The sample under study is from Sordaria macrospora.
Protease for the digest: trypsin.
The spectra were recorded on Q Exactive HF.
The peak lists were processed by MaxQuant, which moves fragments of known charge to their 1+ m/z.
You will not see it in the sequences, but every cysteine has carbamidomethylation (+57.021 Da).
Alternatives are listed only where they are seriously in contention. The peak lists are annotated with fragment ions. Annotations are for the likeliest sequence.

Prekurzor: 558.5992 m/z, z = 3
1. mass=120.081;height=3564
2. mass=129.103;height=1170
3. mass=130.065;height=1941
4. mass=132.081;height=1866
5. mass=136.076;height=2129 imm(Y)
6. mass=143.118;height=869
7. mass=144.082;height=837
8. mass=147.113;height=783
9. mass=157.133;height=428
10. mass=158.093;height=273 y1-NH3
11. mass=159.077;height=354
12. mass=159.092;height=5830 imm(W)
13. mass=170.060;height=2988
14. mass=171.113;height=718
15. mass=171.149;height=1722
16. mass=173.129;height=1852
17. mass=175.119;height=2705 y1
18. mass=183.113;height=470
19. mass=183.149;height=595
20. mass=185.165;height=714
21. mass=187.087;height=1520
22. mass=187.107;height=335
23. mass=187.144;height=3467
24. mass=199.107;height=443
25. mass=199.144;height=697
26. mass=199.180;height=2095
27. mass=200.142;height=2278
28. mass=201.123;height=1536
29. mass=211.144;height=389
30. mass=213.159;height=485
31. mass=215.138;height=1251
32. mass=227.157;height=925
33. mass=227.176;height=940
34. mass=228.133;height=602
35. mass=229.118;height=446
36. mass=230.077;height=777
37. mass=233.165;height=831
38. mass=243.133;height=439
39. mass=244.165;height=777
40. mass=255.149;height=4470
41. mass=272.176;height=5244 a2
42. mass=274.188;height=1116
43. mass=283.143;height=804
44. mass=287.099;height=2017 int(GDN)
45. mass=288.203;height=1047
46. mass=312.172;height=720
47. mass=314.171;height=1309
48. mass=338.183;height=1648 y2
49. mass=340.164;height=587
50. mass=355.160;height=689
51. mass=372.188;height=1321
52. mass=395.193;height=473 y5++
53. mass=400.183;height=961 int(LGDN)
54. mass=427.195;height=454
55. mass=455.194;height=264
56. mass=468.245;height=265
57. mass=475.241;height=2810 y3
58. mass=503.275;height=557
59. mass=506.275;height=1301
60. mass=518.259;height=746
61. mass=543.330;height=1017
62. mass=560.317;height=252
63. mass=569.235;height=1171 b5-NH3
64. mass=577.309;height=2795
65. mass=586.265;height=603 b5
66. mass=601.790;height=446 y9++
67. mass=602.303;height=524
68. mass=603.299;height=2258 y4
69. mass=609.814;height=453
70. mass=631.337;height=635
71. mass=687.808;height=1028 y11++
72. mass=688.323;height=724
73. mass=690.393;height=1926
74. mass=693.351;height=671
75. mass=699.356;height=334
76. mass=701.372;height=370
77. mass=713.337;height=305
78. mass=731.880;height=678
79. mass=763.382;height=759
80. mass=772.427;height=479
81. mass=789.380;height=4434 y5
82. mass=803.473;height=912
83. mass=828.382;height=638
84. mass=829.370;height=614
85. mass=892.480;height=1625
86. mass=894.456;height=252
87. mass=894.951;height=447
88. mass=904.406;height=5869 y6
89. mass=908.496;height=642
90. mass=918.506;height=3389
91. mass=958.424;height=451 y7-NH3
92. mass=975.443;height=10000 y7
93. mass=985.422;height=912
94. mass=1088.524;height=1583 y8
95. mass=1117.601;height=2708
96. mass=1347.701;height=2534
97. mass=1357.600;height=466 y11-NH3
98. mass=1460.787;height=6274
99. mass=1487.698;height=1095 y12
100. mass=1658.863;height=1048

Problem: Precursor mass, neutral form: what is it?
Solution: The neutral mass is 1672.776 Da, from (m/z − 1.00728) × 3.

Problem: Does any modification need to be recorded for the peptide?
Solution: None.

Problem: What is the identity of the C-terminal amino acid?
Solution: Arginine, symbol R.

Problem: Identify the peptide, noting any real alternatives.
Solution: WLGDNIADWQHYR (99%)

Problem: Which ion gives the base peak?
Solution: Peak at m/z 975.443, assigned y7: the last 7 residues (ADWQHYR), charge 1+.

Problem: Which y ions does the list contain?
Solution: y1, y2, y3, y4, y5, y6, y7, y8, y9, y11 and y12.

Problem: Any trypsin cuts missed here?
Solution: No missed cleavages.